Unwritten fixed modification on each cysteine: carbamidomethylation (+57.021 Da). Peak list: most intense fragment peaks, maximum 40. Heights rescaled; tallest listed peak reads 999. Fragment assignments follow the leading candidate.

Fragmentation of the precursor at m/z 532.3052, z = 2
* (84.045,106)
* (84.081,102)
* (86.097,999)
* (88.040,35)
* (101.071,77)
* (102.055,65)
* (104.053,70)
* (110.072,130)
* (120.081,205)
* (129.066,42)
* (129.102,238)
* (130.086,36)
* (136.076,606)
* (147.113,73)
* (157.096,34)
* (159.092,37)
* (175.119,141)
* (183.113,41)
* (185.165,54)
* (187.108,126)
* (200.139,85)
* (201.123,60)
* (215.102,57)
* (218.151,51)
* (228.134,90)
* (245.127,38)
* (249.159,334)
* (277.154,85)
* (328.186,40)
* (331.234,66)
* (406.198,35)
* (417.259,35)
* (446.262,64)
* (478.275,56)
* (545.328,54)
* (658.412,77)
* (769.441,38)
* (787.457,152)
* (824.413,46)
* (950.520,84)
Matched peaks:
84.045 imm E-H2O
84.081 imm K-NH3
86.097 imm L/I
88.040 imm D
102.055 imm E
129.102 y(1)-H2O
130.086 y(1)-NH3
136.076 imm Y
147.113 y(1)
187.108 int(VD-CO)
200.139 y(2)-H2O
201.123 y(2)-NH3
215.102 int(VD)
218.151 y(2)
249.159 a(2)
277.154 b(2)
328.186 int(LVD)
331.234 y(3)
406.198 b(3)
446.262 y(4)
545.328 y(5)
658.412 y(6)
769.441 y(7)-H2O
787.457 y(7)
950.520 y(8)
Candidate peptides:
  IYELVDLAK 0.99
Elemental formula: C50H82N10O15 | Calculated monoisotopic mass: 1062.5961 Da | Error: -0.2 ppm | Share of listed intensity explained: 77% | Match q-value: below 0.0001 | Observed mass: 1062.596 Da | Residues the ladder does not order: none

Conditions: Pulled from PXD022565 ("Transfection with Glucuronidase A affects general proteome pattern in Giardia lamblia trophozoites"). The specimen is from Giardia duodenalis assemblage B. Experimental condition: strain: WBC6; material: trophozoites; genotype: wild type (untransfected); medium: modified TYI-S-33. Digestion of the proteins employed trypsin. MS/MS on Q Exactive HF, fragmentation by HCD.